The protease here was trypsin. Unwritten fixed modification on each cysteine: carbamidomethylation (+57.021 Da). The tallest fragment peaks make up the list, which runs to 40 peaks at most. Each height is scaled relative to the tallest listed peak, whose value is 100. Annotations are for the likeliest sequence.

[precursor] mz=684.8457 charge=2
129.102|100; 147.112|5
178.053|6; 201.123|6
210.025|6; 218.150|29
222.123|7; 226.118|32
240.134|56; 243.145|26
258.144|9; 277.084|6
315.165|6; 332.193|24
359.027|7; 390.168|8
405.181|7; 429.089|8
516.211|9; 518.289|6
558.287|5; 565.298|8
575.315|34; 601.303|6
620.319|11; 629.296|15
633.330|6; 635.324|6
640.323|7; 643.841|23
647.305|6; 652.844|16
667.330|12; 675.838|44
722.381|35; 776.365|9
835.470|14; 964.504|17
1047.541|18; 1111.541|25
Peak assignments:
ion	m/z
y2	218.150
y3	332.193
y5	518.289
y6	575.315
y7	722.381
y8	835.470
y9	964.504
y10	1111.541
y11^2+	620.319
b2	258.144
b3	405.181
b5	647.305
b11^2+	640.323
y2-NH3	201.123
y3-NH3	315.165
y6-NH3	558.287
y10-CH4SO	1047.541
b2-H2O	240.134
b4-H2O	516.211
b5-H2O	629.296
b6-H2O	776.365
p-CH4SO^2+	652.844
p-H2O^2+	675.838
int(NK)	243.145
int(M[Oxidation]E)	277.084
int(M[Oxidation]EL)	390.168
Best hit: EKM[Oxidation]ELFGSVNKA, 99%
Chemical formula: C59H97N15O20S | Monoisotopic mass: 1367.6755 Da | Share of listed intensity explained: 66% | Bonds covered: 10 of 11 | Measured neutral mass: 1367.677 Da